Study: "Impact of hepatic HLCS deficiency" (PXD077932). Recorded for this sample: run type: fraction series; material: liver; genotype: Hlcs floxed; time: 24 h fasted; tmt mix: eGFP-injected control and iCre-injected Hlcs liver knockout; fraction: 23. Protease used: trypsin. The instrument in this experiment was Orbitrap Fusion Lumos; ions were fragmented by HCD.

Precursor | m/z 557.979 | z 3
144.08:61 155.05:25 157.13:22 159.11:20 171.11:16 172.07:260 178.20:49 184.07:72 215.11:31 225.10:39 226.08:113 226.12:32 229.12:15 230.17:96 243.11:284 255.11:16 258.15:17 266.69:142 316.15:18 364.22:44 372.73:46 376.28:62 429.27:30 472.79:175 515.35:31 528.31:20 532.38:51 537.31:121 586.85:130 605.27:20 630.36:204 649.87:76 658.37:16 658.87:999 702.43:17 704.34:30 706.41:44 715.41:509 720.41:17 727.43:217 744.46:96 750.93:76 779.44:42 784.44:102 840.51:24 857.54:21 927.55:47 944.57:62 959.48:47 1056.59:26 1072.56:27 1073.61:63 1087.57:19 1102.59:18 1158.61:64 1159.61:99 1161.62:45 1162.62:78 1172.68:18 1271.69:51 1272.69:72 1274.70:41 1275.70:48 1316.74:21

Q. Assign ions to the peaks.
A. a2 = 144.08, b2-NH3 = 155.05, int. LG = 171.11, b2 = 172.07, a3 = 215.11, b3-H2O = 225.10, b3-NH3 = 226.08, int. VE = 229.12, intact tag = 230.17, b3 = 243.11, int. LGS = 258.15, y2++ = 266.69, int. SVE = 316.15, y4-NH3++ = 364.22, y4++ = 372.73, y1 = 376.28, y5++ = 429.27, y6++ = 472.79, y2-NH3 = 515.35, y7-H2O++ = 528.31, y2 = 532.38, y7++ = 537.31, y8++ = 586.85, y9++ = 630.36, y10-H2O++ = 649.87, y10++ = 658.87, y11-H2O++ = 706.41, y11++ = 715.41, y4-NH3 = 727.43, y4 = 744.46, y12++ = 750.93, y13++ = 779.44, y5-NH3 = 840.51, y5 = 857.54, y6-NH3 = 927.55, y6 = 944.57, y7-NH3 = 1056.59, y7 = 1073.61, y8 = 1172.68, y10 = 1316.74

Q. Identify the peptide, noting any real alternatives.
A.
#1 NGALGSVESLPDRK(tmt) (very strong, 99%)